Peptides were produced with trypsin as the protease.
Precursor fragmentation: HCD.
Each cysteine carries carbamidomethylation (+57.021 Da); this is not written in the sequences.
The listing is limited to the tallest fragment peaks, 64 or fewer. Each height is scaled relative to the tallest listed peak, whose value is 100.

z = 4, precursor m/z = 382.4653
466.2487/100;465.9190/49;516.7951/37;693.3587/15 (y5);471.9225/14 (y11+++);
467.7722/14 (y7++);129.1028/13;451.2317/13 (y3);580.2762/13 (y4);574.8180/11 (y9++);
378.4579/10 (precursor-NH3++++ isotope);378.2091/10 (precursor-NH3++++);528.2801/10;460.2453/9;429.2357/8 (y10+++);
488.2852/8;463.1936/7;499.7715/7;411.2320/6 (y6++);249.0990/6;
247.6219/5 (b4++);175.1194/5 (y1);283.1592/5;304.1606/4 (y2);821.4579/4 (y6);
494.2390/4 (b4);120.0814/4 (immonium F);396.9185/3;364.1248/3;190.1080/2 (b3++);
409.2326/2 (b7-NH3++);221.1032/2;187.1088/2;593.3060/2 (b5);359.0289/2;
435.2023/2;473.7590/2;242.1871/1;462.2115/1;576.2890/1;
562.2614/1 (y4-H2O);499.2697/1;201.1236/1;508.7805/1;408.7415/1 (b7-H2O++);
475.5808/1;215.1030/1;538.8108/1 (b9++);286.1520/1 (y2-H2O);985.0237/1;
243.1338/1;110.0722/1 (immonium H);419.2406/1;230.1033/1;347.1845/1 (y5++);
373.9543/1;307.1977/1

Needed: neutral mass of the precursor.
By the relation M = (m/z − 1.00728) × 4, M is 1525.832 Da.

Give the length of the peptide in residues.
12 residues in total.

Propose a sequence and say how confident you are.
LQHDVLKLEFER [0.99]

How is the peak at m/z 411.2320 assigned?
The m/z 411.2320 peak is y6++, meaning the last 6 residues (KLEFER), charge 2+.